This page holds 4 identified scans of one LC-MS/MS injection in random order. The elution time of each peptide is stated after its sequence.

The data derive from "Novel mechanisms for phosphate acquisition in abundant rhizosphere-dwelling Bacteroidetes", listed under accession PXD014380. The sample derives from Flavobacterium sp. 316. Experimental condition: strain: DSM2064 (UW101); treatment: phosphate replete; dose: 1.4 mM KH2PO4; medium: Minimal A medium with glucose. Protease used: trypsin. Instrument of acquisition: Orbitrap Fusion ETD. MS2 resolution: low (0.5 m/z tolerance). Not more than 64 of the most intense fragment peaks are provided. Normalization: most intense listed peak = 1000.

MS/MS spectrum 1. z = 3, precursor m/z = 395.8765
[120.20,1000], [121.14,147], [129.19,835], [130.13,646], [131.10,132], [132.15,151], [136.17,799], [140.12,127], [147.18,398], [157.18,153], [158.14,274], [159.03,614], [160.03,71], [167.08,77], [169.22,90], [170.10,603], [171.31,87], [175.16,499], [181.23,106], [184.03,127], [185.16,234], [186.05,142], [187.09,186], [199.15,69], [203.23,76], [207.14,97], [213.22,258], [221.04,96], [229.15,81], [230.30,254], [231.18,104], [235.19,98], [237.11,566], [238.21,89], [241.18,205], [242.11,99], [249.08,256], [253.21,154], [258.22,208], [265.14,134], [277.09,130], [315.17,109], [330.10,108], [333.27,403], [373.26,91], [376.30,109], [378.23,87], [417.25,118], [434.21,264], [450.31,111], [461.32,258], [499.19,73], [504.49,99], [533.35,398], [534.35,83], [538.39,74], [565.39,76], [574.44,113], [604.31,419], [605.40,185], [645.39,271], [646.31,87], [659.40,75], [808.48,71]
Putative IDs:
1. FETYAIKGEK, 99%
Peak assignments:
[120.20,1000] [imm. F], [121.14,147] [unknown], [129.19,835] [y1-H2O+], [130.13,646] [unknown], [131.10,132] [unknown], [132.15,151] [unknown], [136.17,799] [imm. Y], [140.12,127] [unknown], [147.18,398] [y1+], [157.18,153] [unknown], [158.14,274] [unknown], [159.03,614] [unknown], [160.03,71] [unknown], [167.08,77] [y3++], [169.22,90] [unknown], [170.10,603] [unknown], [171.31,87] [unknown], [175.16,499] [unknown], [181.23,106] [unknown], [184.03,127] [unknown], [185.16,234] [unknown], [186.05,142] [unknown], [187.09,186] [unknown], [199.15,69] [unknown], [203.23,76] [unknown], [207.14,97] [unknown], [213.22,258] [unknown], [221.04,96] [unknown], [229.15,81] [unknown], [230.30,254] [unknown], [231.18,104] [unknown], [235.19,98] [unknown], [237.11,566] [unknown], [238.21,89] [unknown], [241.18,205] [unknown], [242.11,99] [unknown], [249.08,256] [a2+], [253.21,154] [unknown], [258.22,208] [y2-H2O+], [265.14,134] [unknown], [277.09,130] [b2+], [315.17,109] [unknown], [330.10,108] [unknown], [333.27,403] [y3+], [373.26,91] [unknown], [376.30,109] [unknown], [378.23,87] [b3+], [417.25,118] [unknown], [434.21,264] [unknown], [450.31,111] [unknown], [461.32,258] [y4+], [499.19,73] [unknown], [504.49,99] [unknown], [533.35,398] [unknown], [534.35,83] [unknown], [538.39,74] [unknown], [565.39,76] [unknown], [574.44,113] [y5+], [604.31,419] [unknown], [605.40,185] [unknown], [645.39,271] [y6+], [646.31,87] [y6+ isotope], [659.40,75] [unknown], [808.48,71] [y7+]
Eluted at 31.8 min

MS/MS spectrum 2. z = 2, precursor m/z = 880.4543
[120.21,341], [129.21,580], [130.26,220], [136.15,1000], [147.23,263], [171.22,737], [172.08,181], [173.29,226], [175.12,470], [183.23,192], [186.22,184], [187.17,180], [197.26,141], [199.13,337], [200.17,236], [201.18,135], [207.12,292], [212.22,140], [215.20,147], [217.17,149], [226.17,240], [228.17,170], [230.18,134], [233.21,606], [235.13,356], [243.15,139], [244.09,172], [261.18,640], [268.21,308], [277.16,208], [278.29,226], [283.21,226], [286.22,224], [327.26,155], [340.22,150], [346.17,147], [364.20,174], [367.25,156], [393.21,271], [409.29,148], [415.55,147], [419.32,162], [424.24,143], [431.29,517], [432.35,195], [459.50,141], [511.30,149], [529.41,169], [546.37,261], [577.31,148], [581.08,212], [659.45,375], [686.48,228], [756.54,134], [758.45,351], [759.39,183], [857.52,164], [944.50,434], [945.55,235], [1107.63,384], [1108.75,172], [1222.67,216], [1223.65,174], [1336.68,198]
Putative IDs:
1. LFYNDYSVVLDAGKR, 99%
Peak assignments:
[120.21,341] [imm. F], [129.21,580] [unknown], [130.26,220] [unknown], [136.15,1000] [imm. Y], [147.23,263] [unknown], [171.22,737] [unknown], [172.08,181] [unknown], [173.29,226] [unknown], [175.12,470] [y1+], [183.23,192] [unknown], [186.22,184] [unknown], [187.17,180] [unknown], [197.26,141] [unknown], [199.13,337] [unknown], [200.17,236] [unknown], [201.18,135] [unknown], [207.12,292] [unknown], [212.22,140] [unknown], [215.20,147] [unknown], [217.17,149] [unknown], [226.17,240] [unknown], [228.17,170] [unknown], [230.18,134] [unknown], [233.21,606] [a2+], [235.13,356] [unknown], [243.15,139] [b2-H2O+], [244.09,172] [unknown], [261.18,640] [b2+], [268.21,308] [unknown], [277.16,208] [unknown], [278.29,226] [unknown], [283.21,226] [unknown], [286.22,224] [y2-NH3+], [327.26,155] [unknown], [340.22,150] [unknown], [346.17,147] [unknown], [364.20,174] [unknown], [367.25,156] [unknown], [393.21,271] [unknown], [409.29,148] [unknown], [415.55,147] [unknown], [419.32,162] [unknown], [424.24,143] [b3+], [431.29,517] [y4+], [432.35,195] [y4+ isotope], [459.50,141] [unknown], [511.30,149] [unknown], [529.41,169] [unknown], [546.37,261] [y5+], [577.31,148] [unknown], [581.08,212] [unknown], [659.45,375] [y6+], [686.48,228] [unknown], [756.54,134] [unknown], [758.45,351] [y7+], [759.39,183] [y7+ isotope], [857.52,164] [y8+], [944.50,434] [y9+], [945.55,235] [y9+ isotope], [1107.63,384] [y10+], [1108.75,172] [y10+ isotope], [1222.67,216] [y11+], [1223.65,174] [y11+ isotope], [1336.68,198] [y12+]
Eluted at 45.1 min

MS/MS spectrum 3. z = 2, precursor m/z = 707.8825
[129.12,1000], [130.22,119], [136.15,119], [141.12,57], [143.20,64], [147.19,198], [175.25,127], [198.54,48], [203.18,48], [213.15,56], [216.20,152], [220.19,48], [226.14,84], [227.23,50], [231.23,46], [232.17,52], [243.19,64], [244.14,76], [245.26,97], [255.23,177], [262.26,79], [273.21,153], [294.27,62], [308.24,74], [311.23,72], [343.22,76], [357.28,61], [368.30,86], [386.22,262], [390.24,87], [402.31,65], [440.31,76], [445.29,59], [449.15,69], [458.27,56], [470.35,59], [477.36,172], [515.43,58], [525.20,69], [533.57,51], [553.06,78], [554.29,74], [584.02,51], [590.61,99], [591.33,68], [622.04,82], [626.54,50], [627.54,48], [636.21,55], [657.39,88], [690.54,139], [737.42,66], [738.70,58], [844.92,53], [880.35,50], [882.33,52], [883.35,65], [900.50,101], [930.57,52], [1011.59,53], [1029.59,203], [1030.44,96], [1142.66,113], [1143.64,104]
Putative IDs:
1. GSKIEYFLSKDK, 99%
Peak assignments:
[129.12,1000] [y1-H2O+], [130.22,119] [unknown], [136.15,119] [imm. Y], [141.12,57] [unknown], [143.20,64] [unknown], [147.19,198] [y1+], [175.25,127] [unknown], [198.54,48] [unknown], [203.18,48] [unknown], [213.15,56] [unknown], [216.20,152] [unknown], [220.19,48] [unknown], [226.14,84] [unknown], [227.23,50] [unknown], [231.23,46] [unknown], [232.17,52] [unknown], [243.19,64] [unknown], [244.14,76] [y2-H2O+], [245.26,97] [a3+ or y2-NH3+], [255.23,177] [b3-H2O+], [262.26,79] [y2+], [273.21,153] [b3+], [294.27,62] [unknown], [308.24,74] [unknown], [311.23,72] [unknown], [343.22,76] [unknown], [357.28,61] [unknown], [368.30,86] [b4-H2O+], [386.22,262] [b4+], [390.24,87] [y3+], [402.31,65] [unknown], [440.31,76] [unknown], [445.29,59] [unknown], [449.15,69] [unknown], [458.27,56] [unknown], [470.35,59] [unknown], [477.36,172] [y4+], [515.43,58] [unknown], [525.20,69] [unknown], [533.57,51] [unknown], [553.06,78] [unknown], [554.29,74] [unknown], [584.02,51] [unknown], [590.61,99] [unknown], [591.33,68] [unknown], [622.04,82] [unknown], [626.54,50] [unknown], [627.54,48] [unknown], [636.21,55] [unknown], [657.39,88] [unknown], [690.54,139] [unknown], [737.42,66] [y6+], [738.70,58] [unknown], [844.92,53] [unknown], [880.35,50] [unknown], [882.33,52] [unknown], [883.35,65] [unknown], [900.50,101] [y7+], [930.57,52] [unknown], [1011.59,53] [y8-H2O+], [1029.59,203] [y8+], [1030.44,96] [y8+ isotope], [1142.66,113] [y9+], [1143.64,104] [unknown]
Eluted at 34.5 min

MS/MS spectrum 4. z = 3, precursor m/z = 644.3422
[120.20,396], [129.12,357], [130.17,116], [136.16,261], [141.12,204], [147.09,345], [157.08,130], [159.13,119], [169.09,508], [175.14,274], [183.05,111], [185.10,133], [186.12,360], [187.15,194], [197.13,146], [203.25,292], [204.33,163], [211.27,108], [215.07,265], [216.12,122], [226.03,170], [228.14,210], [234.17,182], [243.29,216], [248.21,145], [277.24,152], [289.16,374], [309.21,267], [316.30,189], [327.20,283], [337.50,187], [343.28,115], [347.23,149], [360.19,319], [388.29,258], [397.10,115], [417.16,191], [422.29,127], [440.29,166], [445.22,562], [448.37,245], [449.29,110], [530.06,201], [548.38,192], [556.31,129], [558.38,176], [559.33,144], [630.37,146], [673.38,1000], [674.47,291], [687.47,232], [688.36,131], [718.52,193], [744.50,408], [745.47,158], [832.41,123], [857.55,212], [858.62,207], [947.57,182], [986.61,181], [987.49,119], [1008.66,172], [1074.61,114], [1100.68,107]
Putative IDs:
1. SSNVPAFELEIAPQTISK, 99%
Peak assignments:
[120.20,396] [imm. F], [129.12,357] [y1-H2O+], [130.17,116] [unknown], [136.16,261] [unknown], [141.12,204] [unknown], [147.09,345] [y1+ or a2+], [157.08,130] [b2-H2O+], [159.13,119] [unknown], [169.09,508] [unknown], [175.14,274] [b2+], [183.05,111] [unknown], [185.10,133] [unknown], [186.12,360] [unknown], [187.15,194] [unknown], [197.13,146] [unknown], [203.25,292] [unknown], [204.33,163] [unknown], [211.27,108] [unknown], [215.07,265] [unknown], [216.12,122] [unknown], [226.03,170] [unknown], [228.14,210] [unknown], [234.17,182] [y2+], [243.29,216] [unknown], [248.21,145] [unknown], [277.24,152] [unknown], [289.16,374] [b3+], [309.21,267] [unknown], [316.30,189] [unknown], [327.20,283] [unknown], [337.50,187] [y6++], [343.28,115] [unknown], [347.23,149] [y3+], [360.19,319] [a4+], [388.29,258] [b4+], [397.10,115] [unknown], [417.16,191] [unknown], [422.29,127] [unknown], [440.29,166] [unknown], [445.22,562] [unknown], [448.37,245] [y4+], [449.29,110] [unknown], [530.06,201] [unknown], [548.38,192] [unknown], [556.31,129] [b6+], [558.38,176] [y5-H2O+], [559.33,144] [unknown], [630.37,146] [unknown], [673.38,1000] [y6+], [674.47,291] [y6+ isotope], [687.47,232] [unknown], [688.36,131] [unknown], [718.52,193] [unknown], [744.50,408] [y7+], [745.47,158] [y7+ isotope], [832.41,123] [b8+], [857.55,212] [y8+], [858.62,207] [unknown], [947.57,182] [unknown], [986.61,181] [y9+], [987.49,119] [y9+ isotope], [1008.66,172] [unknown], [1074.61,114] [b10+], [1100.68,107] [unknown]
Eluted at 49.3 min